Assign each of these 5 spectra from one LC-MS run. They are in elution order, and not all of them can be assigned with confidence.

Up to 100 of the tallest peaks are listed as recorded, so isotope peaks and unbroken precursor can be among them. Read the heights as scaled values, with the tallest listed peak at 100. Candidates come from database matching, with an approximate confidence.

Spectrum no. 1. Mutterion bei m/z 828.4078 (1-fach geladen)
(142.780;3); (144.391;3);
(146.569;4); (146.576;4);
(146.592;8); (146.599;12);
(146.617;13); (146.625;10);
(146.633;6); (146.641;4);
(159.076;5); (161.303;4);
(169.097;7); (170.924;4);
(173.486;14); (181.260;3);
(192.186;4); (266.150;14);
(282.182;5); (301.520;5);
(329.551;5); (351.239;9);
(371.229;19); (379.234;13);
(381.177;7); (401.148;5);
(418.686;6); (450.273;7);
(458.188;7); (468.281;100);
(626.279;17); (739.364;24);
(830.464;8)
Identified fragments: 159.076 b2; 169.097 internal PA; 266.150 internal PPA; 282.182 internal PAL; 371.229 y4; 379.234 internal PPAL; 381.177 internal DPPA; 458.188 b5; 468.281 y5; 626.279 b7; 739.364 b8
Leading candidate: ASSDPPALA
Match probability: 95%

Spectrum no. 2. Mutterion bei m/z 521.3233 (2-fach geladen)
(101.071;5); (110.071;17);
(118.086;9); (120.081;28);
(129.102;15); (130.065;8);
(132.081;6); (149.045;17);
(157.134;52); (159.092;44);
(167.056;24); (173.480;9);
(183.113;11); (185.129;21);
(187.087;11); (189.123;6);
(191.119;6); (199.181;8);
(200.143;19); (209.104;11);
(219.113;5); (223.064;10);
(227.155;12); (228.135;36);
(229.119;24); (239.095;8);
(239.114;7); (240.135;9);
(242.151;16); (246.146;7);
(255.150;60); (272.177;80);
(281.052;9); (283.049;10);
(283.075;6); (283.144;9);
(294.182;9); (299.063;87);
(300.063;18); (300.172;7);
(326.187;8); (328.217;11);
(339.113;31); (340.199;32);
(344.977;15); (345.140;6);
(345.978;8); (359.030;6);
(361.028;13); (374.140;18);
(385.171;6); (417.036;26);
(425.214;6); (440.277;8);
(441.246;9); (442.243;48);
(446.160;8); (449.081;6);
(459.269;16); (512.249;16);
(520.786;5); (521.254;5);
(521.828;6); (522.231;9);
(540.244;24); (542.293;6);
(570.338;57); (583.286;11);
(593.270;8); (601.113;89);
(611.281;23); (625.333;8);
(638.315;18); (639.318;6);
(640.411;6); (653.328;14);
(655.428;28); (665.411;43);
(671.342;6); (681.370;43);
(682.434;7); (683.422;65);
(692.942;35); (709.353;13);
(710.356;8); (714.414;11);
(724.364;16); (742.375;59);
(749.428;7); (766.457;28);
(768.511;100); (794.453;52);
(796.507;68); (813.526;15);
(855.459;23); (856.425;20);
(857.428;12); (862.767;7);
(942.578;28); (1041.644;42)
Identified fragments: 101.071 Imm-Q; 118.086 y1; 228.135 y2-H2O; 229.119 y2-NH3; 246.146 y2; 425.214 b4-NH3; 442.243 b4; 570.338 b5; 655.428 a6; 665.411 b6-H2O; 683.422 b6; 768.511 a7; 796.507 b7; 1041.644 parent
Leading candidate: RLGDKILQV
Match probability: 90%

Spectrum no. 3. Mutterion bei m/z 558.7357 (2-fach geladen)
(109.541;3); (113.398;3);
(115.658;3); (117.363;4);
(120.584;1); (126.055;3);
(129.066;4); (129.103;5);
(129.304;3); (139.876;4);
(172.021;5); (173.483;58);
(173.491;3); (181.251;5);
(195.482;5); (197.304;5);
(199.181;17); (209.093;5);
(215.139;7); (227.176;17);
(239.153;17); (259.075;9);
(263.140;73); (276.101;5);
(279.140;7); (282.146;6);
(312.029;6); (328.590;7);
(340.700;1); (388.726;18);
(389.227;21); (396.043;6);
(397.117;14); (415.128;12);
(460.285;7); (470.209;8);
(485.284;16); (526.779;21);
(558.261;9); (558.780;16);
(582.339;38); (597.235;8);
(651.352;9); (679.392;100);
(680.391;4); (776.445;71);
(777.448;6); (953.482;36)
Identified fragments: 259.075 b2-NH3; 263.140 y2; 276.101 b2; 597.235 b5
Leading candidate: QM[+15.9949]SSFEQPF
Match probability: 30%
Not ruled out: something else, probability 70%

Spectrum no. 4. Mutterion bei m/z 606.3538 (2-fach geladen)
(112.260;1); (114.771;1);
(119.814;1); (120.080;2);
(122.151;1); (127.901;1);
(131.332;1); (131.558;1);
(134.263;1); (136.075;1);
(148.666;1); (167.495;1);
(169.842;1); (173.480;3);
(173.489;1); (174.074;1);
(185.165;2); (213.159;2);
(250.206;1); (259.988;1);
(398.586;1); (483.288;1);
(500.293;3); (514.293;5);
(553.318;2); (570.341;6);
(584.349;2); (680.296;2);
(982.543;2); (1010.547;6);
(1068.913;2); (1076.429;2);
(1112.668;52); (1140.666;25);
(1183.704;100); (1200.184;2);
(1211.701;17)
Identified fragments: none
Leading candidate: no peptide assigned

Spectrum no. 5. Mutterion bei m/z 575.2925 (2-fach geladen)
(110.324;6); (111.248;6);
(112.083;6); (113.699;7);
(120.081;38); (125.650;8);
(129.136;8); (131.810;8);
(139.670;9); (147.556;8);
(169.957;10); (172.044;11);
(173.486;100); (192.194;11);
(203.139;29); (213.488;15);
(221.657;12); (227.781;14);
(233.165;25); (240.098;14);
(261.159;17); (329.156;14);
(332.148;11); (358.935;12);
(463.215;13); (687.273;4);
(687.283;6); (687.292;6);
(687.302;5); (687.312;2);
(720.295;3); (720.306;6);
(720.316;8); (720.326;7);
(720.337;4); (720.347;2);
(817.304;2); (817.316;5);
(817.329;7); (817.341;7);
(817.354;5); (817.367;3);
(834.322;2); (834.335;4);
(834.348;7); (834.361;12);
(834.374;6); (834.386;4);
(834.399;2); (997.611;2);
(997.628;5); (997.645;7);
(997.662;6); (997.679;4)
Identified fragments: 120.081 Imm-F; 203.139 y2; 233.165 a2; 261.159 b2; 463.215 b4; 720.316 b6; 817.341 b7-NH3; 834.361 b7
Leading candidate: FLSDEQNILA
Match probability: 90%

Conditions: Biological source: Homo sapiens. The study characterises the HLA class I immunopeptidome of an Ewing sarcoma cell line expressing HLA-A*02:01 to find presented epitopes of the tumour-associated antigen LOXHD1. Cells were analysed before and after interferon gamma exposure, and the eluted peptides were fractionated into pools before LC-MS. Conditions of this sample: run type: fraction series; strain: SK-N-MC expressing HLA-A*02:01; material: cells; health: Ewing sarcoma; treatment: untreated; extract: HLA class I peptides (bb7.2 immunoprecipitation); fraction: 10. Enzyme field: none; sample not digested. Tandem mass spectra were obtained on Orbitrap Fusion.